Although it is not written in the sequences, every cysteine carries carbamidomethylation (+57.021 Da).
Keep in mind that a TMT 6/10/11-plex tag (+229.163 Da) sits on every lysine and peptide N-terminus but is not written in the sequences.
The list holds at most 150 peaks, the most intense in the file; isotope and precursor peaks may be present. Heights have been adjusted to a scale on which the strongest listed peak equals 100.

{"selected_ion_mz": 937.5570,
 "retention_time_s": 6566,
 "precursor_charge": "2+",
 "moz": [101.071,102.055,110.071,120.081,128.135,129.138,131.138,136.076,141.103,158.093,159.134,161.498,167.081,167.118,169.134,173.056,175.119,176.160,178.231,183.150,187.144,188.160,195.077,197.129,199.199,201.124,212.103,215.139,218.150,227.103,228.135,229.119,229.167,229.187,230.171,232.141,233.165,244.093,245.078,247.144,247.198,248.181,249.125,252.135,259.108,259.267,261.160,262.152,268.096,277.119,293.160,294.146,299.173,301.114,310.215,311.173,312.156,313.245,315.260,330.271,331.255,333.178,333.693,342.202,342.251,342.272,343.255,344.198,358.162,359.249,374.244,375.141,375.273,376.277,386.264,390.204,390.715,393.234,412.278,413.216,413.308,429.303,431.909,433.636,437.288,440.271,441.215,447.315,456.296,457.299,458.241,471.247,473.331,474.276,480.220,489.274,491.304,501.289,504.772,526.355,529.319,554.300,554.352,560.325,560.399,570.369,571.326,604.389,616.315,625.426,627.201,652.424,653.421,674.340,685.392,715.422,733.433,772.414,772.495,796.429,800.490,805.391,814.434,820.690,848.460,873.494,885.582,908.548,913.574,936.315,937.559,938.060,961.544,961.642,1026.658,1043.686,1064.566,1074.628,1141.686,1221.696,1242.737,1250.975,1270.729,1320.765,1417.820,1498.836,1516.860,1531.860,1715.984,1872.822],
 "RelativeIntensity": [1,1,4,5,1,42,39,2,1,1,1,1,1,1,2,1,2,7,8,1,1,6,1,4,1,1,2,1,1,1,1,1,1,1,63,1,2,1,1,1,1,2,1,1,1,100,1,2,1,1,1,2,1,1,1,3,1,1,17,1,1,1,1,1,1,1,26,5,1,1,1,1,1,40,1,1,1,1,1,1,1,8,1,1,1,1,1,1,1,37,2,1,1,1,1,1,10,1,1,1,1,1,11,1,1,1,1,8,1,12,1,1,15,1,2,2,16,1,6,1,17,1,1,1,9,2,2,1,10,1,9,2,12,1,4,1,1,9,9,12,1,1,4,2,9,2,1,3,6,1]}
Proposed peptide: LNPVFLLDEIDK [near certain]
Modifications: only the fixed ones | Precursor mass error: +1.5 ppm | Matched intensity: 71% | Backbone bonds with an ion: 11 of 11 | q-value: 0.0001 | Protein's organism: Bacillus subtilis | Neutral mass: 1873.099 Da
Interpreted peaks:
* 230.171 = whole tag
* 129.138 = reporter ion
* 376.277 = y1
* 131.138 = reporter ion
* 457.299 = b2
* 343.255 = b1
* 315.260 = a1
* 800.490 = b5
* 733.433 = y4
* 653.421 = b4
* 1221.696 = y8
* 625.426 = a4
* 961.544 = y6
* 554.352 = b3
* 491.304 = y2
* 913.574 = b6
* 1417.820 = y10
* 848.460 = y5
* 1074.628 = y7
* 1141.686 = b8
* 937.559 = parent++
* 429.303 = a2
* 604.389 = y3
* 772.495 = a5
* 344.198 = int PVF
* 120.081 = immonium F
* 197.129 = int PV
* 1026.658 = b7
* 1270.729 = b9
* 311.173 = int NPV
* 1531.860 = y11
* 169.134 = int PV-CO
* 715.422 = y4-H2O
* 885.582 = a6
* 458.241 = int NPVF
* 233.165 = int FL-CO
* 938.060 = parent++ isotope
* 212.103 = int NP
* 685.392 = int PVFLLD
* 1320.765 = y9
* 1498.836 = b11
* 261.160 = int FL
* 245.078 = int DE
* 358.162 = int LDE
* 570.369 = int PVFLL
* 1242.737 = a9
* 489.274 = int FLLD
* 128.135 = reporter ion
* 471.247 = int LLDE
* 359.249 = y1-NH3
* 102.055 = immonium E
* 526.355 = a3
* 474.276 = y2-NH3
* 229.119 = int LD
* 201.124 = int LD-CO
* 374.244 = int FLL
* 440.271 = b2-NH3
* 247.144 = int VF
* 342.202 = int LLD

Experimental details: The sample derives from Bacillus subtilis PY79. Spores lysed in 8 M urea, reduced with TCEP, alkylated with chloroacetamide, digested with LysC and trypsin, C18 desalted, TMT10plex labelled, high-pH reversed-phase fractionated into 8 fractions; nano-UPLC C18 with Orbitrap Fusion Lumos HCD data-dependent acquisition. Sample conditions: strain: PY79; material: mature spores; extract: high pH reversed-phase peptide fraction; fraction: 5. Proteins were subjected to digestion with trypsin.